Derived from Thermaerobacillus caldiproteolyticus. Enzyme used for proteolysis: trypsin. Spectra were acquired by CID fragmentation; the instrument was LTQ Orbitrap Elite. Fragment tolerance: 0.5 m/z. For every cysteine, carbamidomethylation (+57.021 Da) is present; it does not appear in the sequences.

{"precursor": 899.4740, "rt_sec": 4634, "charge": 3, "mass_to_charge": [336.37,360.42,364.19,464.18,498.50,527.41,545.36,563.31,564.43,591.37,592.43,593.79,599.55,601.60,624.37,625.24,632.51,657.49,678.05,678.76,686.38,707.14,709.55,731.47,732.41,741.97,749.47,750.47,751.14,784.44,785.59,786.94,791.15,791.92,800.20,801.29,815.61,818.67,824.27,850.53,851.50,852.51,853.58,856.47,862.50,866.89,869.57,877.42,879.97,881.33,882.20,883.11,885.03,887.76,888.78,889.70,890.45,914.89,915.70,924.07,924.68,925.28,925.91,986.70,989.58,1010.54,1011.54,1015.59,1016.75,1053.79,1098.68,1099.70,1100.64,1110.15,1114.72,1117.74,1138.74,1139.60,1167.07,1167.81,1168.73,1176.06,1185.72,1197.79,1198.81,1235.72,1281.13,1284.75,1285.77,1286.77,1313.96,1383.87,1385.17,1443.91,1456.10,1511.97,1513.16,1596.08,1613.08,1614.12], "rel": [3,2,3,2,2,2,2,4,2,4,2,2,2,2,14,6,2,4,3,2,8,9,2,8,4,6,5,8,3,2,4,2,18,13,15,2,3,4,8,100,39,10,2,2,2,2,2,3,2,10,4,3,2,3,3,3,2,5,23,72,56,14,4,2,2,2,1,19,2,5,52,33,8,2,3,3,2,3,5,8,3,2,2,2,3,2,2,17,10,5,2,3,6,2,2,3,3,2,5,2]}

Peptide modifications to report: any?
No.

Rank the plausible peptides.
LIHGGISGDPHTGAVSVPIYQVSTYK (0.99)

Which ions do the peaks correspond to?
336.37,a3
364.19,b3
498.50,y4
591.37,b6
592.43,b6 isotope
657.49,b14 2+
707.14,b15 2+
750.47,b16 2+
791.15,b17-H2O 2+
800.20,b17 2+
824.27,y24 3+
850.53,b9
851.50,b9 isotope
924.07,y17 2+
1053.79,y20 2+
1098.68,y9
1099.70,y9 isotope
1110.15,y21 2+
1138.74,y22 2+
1167.07,y23 2+
1284.75,y11
1285.77,y11 isotope
1383.87,y12
1511.97,y14
1513.16,y14 isotope
1613.08,y15
1614.12,y15 isotope

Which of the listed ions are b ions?
b3, b6, b9, b14, b15, b16 and b17.

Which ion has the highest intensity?
The peak at m/z 850.53 is assigned to b9, which represents the first 9 residues (LIHGGISGD), charge 1+.

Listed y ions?
y4, y9, y11, y12, y14, y15, y17, y20, y21, y22, y23 and y24.